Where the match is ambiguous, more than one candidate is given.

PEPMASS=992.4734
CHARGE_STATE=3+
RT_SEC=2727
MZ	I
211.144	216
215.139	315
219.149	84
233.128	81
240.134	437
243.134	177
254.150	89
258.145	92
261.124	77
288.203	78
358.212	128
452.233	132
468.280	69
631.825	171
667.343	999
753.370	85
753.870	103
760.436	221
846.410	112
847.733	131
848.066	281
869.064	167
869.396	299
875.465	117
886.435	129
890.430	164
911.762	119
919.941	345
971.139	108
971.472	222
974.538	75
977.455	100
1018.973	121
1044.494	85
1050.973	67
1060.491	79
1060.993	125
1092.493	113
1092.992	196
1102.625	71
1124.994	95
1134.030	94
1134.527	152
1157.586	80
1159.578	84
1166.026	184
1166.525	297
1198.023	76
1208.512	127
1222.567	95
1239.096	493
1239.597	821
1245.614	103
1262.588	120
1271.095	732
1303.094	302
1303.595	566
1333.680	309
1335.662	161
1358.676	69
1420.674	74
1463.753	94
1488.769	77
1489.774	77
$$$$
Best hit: LEKPLFM[Oxidation]M[Oxidation]DFWGDAPYVGGC[Carbamidomethyl]IAGGRR [90%]
Modifications: oxidation on M7, oxidation on M8 and carbamidomethylation on C20; Calculated monoisotopic mass: 2974.3928 Da; Intensity explained: 55%; Cleavages seen: 12 of 25; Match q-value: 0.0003; From protein: Fe-S oxidoreductase (COPRO5265_1239, B5Y9U8); Location: 309-334; Precursor neutral mass: 2974.398 Da
Fragment matches: y9++ 452.233 | y12++ 631.825 | y13 1333.680 | y13++ 667.343 | y15++ 753.370 | y16++ 846.410 | y17++ 919.941 | y18++ 977.455 | y19++ 1050.973 | y21++ 1198.023 | y23++ 1303.094 | y23+++ 869.064 | y24+++ 911.762 | b2 243.134 | b4 468.280 | b7 875.465 | y9-NH3 886.435 | y12-NH3 1245.614 | y19-CH4SO++ 1018.973 | y21-CH4SO++ 1166.026 | y23-CH4SO++ 1271.095 | a2 215.139 | prec-CH4SO+++ 971.139 | internal PLF 358.212 | y15++ 13C 753.870 | y23+++ 13C 869.396 | prec-CH4SO+++ 13C 971.472 | y21-CH4SO++ 13C 1166.525 | y23++ 13C 1303.595

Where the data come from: The sample: organism: SEM1b microbial consortium (Ruminiclostridium thermocellum, Coprothermobacter proteolyticus, Methanothermobacter thermautotrophicus and others); material: cells from culture; medium: spruce cellulose medium; time: 23 h. Digestion protease: trypsin. Spectra were recorded on Q Exactive using HCD fragmentation.